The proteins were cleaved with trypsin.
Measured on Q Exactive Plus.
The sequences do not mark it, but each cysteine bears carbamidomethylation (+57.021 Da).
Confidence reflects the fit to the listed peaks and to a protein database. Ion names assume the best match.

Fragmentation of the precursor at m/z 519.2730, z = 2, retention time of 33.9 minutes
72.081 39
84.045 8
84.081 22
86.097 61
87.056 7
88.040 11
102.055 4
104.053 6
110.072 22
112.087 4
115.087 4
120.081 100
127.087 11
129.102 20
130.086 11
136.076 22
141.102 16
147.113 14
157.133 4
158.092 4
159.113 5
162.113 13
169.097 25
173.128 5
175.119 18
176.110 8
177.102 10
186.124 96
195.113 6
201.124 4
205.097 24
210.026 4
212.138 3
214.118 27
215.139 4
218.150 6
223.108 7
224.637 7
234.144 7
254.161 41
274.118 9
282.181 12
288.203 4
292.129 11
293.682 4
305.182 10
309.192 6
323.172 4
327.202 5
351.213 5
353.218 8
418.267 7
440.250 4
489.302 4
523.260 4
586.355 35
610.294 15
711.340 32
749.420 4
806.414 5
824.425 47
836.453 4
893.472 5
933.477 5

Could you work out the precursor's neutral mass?
Applying (m/z − 1.00728) × 2 yields 1036.531 Da.

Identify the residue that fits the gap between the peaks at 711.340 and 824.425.
The gap comes to 113.085. The residue that fits is leucine or isoleucine (L/I), residue mass 113.084.

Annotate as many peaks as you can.
175.12 -> y(1) +R | 523.26 -> y(4) +NFS | 610.29 -> y(5) +S | 711.34 -> y(6) +T | 824.43 -> y(7) +L | 214.12 -> b(2) +NV | 327.20 -> b(3) +L | 158.09 -> y(1)-NH3 | 806.41 -> y(7)-H2O | 309.19 -> b(3)-H2O | 87.06 -> a(1) | 186.12 -> a(2) | 215.14 -> LT internal | 72.08 -> imm. V | 86.10 -> imm. L/I | 112.09 -> imm. R-NH3 | 120.08 -> imm. F

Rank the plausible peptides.
NVLTSNFSR [confident]

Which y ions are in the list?
y1, y4, y5, y6 and y7.

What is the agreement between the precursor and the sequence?
Theory gives m/z 519.2724; the error is then +1.2 ppm.

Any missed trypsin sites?
None present.

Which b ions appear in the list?
b2 and b3.